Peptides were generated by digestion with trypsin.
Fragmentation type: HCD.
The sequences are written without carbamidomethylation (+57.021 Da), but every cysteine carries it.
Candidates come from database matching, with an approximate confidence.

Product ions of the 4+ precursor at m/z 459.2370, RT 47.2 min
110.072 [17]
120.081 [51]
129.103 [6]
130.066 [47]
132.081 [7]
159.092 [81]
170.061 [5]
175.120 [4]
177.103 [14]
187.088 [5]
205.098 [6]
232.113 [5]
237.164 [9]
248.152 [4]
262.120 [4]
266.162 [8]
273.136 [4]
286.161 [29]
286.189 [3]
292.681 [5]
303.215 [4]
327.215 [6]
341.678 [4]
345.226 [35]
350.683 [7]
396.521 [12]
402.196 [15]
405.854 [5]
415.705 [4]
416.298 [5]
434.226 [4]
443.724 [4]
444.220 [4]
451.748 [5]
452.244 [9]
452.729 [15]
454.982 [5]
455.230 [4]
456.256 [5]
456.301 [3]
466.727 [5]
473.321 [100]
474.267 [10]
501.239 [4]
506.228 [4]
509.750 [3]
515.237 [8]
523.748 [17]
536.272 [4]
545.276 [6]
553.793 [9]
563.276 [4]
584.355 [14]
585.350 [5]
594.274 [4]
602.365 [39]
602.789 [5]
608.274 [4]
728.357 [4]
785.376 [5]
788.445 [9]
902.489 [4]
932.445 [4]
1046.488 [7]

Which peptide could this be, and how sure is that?
HKWFEGFNWEGLRK [near certain, 99%]

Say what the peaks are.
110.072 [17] imm(H)
120.081 [51] imm(F)
129.103 [6] y1-H2O+
130.066 [47] ?
132.081 [7] ?
159.092 [81] imm(W)
170.061 [5] ?
175.120 [4] ?
177.103 [14] GF-CO internal
187.088 [5] ?
205.098 [6] GF internal
232.113 [5] ?
237.164 [9] y4++
248.152 [4] b2-H2O+
262.120 [4] FN internal
266.162 [8] b2+
273.136 [4] ?
286.161 [29] ?
286.189 [3] y2-NH3+
292.681 [5] y5-H2O++
303.215 [4] y2+
327.215 [6] GLR internal
341.678 [4] ?
345.226 [35] ?
350.683 [7] ?
396.521 [12] ?
402.196 [15] ?
405.854 [5] ?
415.705 [4] ?
416.298 [5] y3+
434.226 [4] ?
443.724 [4] ?
444.220 [4] ?
451.748 [5] y7++
452.244 [9] b3+
452.729 [15] ?
454.982 [5] parent-NH3++++
455.230 [4] parent-NH3++++ 13C
456.256 [5] EGLR internal
456.301 [3] ?
466.727 [5] b7++
473.321 [100] y4+
474.267 [10] ?
501.239 [4] ?
506.228 [4] ?
509.750 [3] ?
515.237 [8] b8-NH3++
523.748 [17] b8++
536.272 [4] ?
545.276 [6] y9-NH3++
553.793 [9] y9++
563.276 [4] b13+++
584.355 [14] y5-H2O+
585.350 [5] ?
594.274 [4] ?
602.365 [39] y5+
602.789 [5] ?
608.274 [4] b9-NH3++
728.357 [4] b5+
785.376 [5] b6+
788.445 [9] y6+
902.489 [4] y7+
932.445 [4] b7+
1046.488 [7] b8+

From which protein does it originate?
cGMP-dependent protein kinase 1 (PRKG1, Q13976), residues 616 to 629.

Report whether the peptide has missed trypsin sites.
2, after K2 and R13.

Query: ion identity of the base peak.
m/z: 473.321 | Ion: y4+ | Description: the last 4 residues (GLRK), charge 1+